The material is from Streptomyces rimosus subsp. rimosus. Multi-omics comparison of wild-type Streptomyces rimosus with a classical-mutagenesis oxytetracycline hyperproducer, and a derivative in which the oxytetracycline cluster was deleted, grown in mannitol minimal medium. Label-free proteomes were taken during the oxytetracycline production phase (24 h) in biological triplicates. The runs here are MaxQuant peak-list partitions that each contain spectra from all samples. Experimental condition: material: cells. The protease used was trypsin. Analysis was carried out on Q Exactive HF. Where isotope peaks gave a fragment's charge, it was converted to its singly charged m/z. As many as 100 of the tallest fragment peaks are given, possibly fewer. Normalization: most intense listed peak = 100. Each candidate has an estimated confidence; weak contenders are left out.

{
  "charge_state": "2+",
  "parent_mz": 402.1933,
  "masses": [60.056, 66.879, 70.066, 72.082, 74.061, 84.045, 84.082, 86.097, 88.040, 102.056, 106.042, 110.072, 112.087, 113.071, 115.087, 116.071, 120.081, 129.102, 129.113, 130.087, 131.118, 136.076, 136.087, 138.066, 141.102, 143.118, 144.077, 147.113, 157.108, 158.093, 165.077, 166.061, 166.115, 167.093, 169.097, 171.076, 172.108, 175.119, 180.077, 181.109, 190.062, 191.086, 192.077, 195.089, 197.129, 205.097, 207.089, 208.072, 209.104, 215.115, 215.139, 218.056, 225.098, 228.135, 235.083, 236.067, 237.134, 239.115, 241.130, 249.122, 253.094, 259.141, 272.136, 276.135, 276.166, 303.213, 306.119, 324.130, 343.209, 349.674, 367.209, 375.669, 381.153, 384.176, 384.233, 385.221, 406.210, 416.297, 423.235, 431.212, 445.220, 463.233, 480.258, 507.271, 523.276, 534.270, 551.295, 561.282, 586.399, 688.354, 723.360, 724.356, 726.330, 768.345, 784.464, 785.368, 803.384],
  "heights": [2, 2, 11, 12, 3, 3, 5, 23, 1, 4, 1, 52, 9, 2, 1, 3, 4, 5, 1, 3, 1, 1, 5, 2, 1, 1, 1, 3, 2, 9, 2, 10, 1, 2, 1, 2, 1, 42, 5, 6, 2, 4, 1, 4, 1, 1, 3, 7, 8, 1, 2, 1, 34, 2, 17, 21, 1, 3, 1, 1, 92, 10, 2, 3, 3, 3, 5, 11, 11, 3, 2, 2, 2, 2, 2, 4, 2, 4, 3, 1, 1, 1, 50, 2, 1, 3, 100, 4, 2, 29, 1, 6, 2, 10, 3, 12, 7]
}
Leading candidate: DHAGFTR
Certainty: secure
PTMs: none; Theoretical neutral mass: 802.3722 Da; Mass error: -0.2 ppm; Explained intensity: 67%; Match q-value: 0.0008; Protein match: beta-N-acetylhexosaminidase (exo I2, A0ABY3Z5X8); Location: 508-514; Taxon: Streptomyces rimosus; Stretches of unproven order: none
Marked peaks: 175.119 -> y1 +R | 276.166 -> y2 +T | 423.235 -> y3 +F | 480.258 -> y4 +G | 551.295 -> y5 +A | 688.354 -> y6 +H | 253.094 -> b2 +DH | 324.130 -> b3 +A | 381.153 -> b4 +G | 157.108 -> y1-H2O | 158.093 -> y1-NH3 | 259.141 -> y2-NH3 | 406.210 -> y3-NH3 | 463.233 -> y4-NH3 | 534.270 -> y5-NH3 | 235.083 -> b2-H2O | 306.119 -> b3-H2O | 88.040 -> a1 | 225.098 -> a2 | 803.384 -> p | 181.109 -> internal HA-CO | 205.097 -> internal GF | 209.104 -> internal HA | 249.122 -> internal FT | 276.135 -> internal AGF | 74.061 -> imm. T | 110.072 -> imm. H | 112.087 -> imm. R-NH3 | 120.081 -> imm. F | 129.113 -> imm. R